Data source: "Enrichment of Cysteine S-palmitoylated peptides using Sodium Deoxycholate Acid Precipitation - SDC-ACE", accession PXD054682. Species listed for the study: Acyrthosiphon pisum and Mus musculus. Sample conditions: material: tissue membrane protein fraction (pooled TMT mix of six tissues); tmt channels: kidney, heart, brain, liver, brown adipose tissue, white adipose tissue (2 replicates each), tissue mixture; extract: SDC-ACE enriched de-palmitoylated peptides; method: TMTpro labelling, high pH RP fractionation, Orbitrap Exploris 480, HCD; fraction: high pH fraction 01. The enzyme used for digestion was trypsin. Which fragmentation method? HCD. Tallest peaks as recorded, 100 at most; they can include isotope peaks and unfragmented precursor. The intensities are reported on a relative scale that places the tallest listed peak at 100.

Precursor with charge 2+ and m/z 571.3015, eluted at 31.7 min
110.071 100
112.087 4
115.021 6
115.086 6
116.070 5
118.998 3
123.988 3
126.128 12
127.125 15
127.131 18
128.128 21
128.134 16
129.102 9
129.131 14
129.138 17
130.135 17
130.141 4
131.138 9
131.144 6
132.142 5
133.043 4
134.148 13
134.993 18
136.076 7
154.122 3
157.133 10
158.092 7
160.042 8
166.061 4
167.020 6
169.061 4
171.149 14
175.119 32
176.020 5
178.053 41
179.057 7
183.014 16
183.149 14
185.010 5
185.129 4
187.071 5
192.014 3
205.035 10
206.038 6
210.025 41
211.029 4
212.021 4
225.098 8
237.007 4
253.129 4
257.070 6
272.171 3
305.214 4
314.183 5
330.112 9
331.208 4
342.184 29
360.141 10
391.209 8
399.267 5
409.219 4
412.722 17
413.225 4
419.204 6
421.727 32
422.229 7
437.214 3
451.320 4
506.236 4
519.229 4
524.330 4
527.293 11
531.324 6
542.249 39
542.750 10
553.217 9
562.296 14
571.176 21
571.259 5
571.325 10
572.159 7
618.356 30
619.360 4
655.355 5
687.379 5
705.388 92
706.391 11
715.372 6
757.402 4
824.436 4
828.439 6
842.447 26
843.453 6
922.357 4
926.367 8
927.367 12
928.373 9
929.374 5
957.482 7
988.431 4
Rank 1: EGIHSSSIGVR
Estimated confidence: 99%
Other possibilities: nothing close
Chemical formula: C47H80N16O17 | Calculated mass: 1140.5887 Da | Cleavages seen: 7 of 10 | From protein: HEAT repeat-containing protein 3 (Heatr3, Q8BQM4) | Protein's organism: Mus musculus | Measured neutral mass: 1140.588 Da | Residues whose order the peaks leave open: E1-G2, S7-I8, G9-V10
Identified fragments:
* 110.071 = Imm-H
* 112.087 = Imm-R-NH3
* 158.092 = y1-NH3+
* 169.061 = b2-H2O+
* 175.119 = y1+
* 187.071 = b2+
* 314.183 = y3-NH3+
* 331.208 = y3+
* 409.219 = a4+
* 412.722 = y8-H2O++
* 413.225 = y8-H2O++ 13C
* 419.204 = b4-H2O+
* 421.727 = y8++
* 422.229 = y8++ 13C
* 437.214 = b4+
* 506.236 = b5-H2O+
* 531.324 = y5+
* 562.296 = p-H2O++
* 618.356 = y6+
* 619.360 = y6+ 13C
* 687.379 = y7-H2O+
* 705.388 = y7+
* 706.391 = y7+ 13C
* 824.436 = y8-H2O+
* 842.447 = y8+
* 843.453 = y8+ 13C